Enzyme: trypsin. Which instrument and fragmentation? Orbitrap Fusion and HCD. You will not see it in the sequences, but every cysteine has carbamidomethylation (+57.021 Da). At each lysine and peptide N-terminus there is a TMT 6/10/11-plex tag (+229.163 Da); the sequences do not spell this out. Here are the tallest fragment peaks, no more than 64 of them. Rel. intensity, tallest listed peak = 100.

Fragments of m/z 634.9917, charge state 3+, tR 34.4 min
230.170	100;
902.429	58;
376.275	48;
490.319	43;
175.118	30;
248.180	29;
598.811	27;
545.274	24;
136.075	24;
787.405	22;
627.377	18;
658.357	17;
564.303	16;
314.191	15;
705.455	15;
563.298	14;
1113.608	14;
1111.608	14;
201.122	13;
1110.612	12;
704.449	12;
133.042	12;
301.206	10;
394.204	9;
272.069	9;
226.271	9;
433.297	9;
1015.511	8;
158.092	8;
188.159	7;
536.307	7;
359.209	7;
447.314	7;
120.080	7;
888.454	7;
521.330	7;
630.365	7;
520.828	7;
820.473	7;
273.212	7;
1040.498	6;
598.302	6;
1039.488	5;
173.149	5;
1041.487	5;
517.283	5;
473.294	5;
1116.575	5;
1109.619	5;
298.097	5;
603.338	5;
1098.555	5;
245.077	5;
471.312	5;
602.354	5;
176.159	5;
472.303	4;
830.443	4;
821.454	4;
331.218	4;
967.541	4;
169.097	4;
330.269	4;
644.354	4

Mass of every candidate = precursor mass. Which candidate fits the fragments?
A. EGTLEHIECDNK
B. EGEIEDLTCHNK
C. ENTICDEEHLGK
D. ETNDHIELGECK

Choice B, EGEIEDLTCHNK. The matched b and y ions number 5 for A, 13 for B, 3 for C and 3 for D.

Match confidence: 0.99
Explained peaks:
* 133.042 = immonium C(cam)
* 230.170 = whole tag
* 314.191 = y3 2+
* 331.218 = a1
* 359.209 = b1
* 376.275 = y1
* 394.204 = y4 2+
* 473.294 = y2-NH3
* 490.319 = y2
* 517.283 = a3
* 545.274 = b3
* 627.377 = y3
* 630.365 = a4
* 658.357 = b4
* 787.405 = b5
* 888.454 = y5
* 902.429 = b6
* 1015.511 = b7
* 1098.555 = b8-H2O
* 1116.575 = b8